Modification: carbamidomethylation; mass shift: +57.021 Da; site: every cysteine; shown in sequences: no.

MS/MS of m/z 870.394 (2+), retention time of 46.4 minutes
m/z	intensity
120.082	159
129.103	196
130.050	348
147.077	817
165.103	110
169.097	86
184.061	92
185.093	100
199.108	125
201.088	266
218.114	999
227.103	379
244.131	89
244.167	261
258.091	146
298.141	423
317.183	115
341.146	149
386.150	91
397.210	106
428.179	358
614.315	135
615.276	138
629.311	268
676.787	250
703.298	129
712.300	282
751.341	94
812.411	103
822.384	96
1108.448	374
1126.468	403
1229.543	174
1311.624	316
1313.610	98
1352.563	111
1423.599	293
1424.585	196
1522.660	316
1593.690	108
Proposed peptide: EGENLAHAGSCPEAVAQ
Estimated probability: 0.90
Other possibilities: none found
Modifications: only the fixed ones; Formula: C70H110N22O28S; Calculated mass: 1738.7581 Da; Intensity explained: 68%; Measured neutral mass: 1738.773 Da; Stretches of unproven order: E1-H7, G9-C11, P12-E13
Fragment ions:
ion	m/z
y1-NH3	130.050
y1	147.077
PE-CO internal	199.108
y2-NH3	201.088
y2	218.114
PE internal	227.103
CP internal	258.091
PEA internal	298.141
y3	317.183
PEAV internal	397.210
y6	614.315
b13++	676.787
b14-H2O++	703.298
b14++	712.300
b7	751.341
b8	822.384
b11-H2O	1108.448
b11	1126.468
b13	1352.563
b14	1423.599
b15	1522.660
b16	1593.690

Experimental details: The sample was sourced from Nematostella vectensis. Conditions of this sample: material: whole polyps (3 females pooled); strain: North Carolina population; treatment: control (20 °C, normal conditions). The protease here was trypsin. Peptides were fragmented with HCD and the spectra were recorded on Q Exactive.